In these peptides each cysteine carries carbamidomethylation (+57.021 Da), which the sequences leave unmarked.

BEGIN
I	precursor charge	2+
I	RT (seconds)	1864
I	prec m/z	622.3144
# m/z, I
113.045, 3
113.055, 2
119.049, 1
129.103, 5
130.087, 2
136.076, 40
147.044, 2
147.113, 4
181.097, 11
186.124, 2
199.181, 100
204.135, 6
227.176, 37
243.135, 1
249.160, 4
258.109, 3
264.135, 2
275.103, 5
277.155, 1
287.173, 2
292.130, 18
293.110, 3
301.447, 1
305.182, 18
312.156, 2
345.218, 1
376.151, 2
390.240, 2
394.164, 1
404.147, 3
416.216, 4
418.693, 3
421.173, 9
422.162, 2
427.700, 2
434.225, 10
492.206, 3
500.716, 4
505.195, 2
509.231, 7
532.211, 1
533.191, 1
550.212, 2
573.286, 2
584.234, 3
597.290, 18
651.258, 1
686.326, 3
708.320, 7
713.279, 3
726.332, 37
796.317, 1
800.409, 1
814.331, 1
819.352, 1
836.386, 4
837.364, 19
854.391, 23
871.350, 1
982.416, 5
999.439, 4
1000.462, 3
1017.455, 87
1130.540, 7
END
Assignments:
199.181: a(2)+
1017.455: y(8)+
136.076: immonium Y
726.332: y(6)+
227.176: b(2)+
854.391: y(7)+
837.364: y(7)-NH3+
597.290: y(5)+
305.182: y(3)+
292.130: internal YQ
434.225: y(4)+
421.173: internal YQE
1130.540: y(9)+
509.231: y(8)++
708.320: y(6)-H2O+
204.135: y(2)+
129.103: y(1)-H2O+
416.216: y(4)-H2O+
836.386: y(7)-H2O+
500.716: y(8)-NH3++
147.113: y(1)+
249.160: internal IY-CO
999.439: y(8)-H2O+
418.693: y(7)-H2O++
584.234: internal YQEY
258.109: internal QE
390.240: b(3)+
376.151: internal YET-H2O
550.212: internal QEYE
130.087: y(1)-NH3+
186.124: y(2)-H2O+
427.700: y(7)++
264.135: internal YQ-CO
287.173: y(3)-H2O+
277.155: internal IY
394.164: internal YET
Putative peptide: LIYQEYETGK, probability 99%
Elemental formula: C57H86N12O19
Theoretical neutral mass: 1242.6132 Da
Matched intensity: 88%
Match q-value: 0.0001
Measured neutral mass: 1242.614 Da
Residues whose order the peaks leave open: none

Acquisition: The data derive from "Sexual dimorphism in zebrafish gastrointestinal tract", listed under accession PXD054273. organism=Danio rerio. Sample details: material: gastrointestinal tract. Proteins were cut into peptides with trypsin. Mass spectrometer Q Exactive HF, fragmentation HCD.